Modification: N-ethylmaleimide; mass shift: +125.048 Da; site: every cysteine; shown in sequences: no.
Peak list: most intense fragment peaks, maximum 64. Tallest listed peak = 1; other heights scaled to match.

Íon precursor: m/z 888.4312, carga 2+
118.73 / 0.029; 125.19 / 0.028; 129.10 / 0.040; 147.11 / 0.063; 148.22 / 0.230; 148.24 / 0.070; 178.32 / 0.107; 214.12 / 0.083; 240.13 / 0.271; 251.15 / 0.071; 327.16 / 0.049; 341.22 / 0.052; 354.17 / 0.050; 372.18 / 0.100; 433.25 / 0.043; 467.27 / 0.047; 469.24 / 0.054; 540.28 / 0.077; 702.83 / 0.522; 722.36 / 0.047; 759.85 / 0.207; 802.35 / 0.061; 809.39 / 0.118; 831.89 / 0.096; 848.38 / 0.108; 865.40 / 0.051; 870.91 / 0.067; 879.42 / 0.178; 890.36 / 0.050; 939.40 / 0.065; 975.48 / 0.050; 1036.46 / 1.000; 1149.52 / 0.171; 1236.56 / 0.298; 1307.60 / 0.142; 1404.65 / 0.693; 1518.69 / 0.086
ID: GTVNPASLPHEFESYK
Assignment confidence: high, 99%
Elemental formula: C80H118N20O26 | Calculated mass: 1774.8526 Da | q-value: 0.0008 | Observed mass: 1774.848 Da | Order not shown by the fragments: G1-T2, E11-Y15
Assigned peaks: 1036.46 = y8; 1404.65 = y12; 702.83 = y12²⁺; 1236.56 = y10; 240.13 = b3-H2O; 759.85 = y13²⁺; 879.42 = prec-H2O²⁺; 1149.52 = y9; 1307.60 = y11; 809.39 = y14²⁺; 372.18 = b4; 1518.69 = y13; 214.12 = internal VN; 540.28 = b6; 939.40 = y7; 147.11 = y1; 802.35 = y6; 469.24 = b5; 354.17 = b4-H2O; 722.36 = b8-H2O; 129.10 = y1-H2O

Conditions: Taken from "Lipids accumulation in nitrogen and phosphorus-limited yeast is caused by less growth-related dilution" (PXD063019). Species in the dataset: Yarrowia lipolytica and Rhodotorula toruloides. Experimental condition: strain: IFO0880; material: cells; method: label-free data-dependent acquisition, Orbitrap Fusion Lumos. The proteins had been digested by trypsin. Precursors were fragmented using HCD.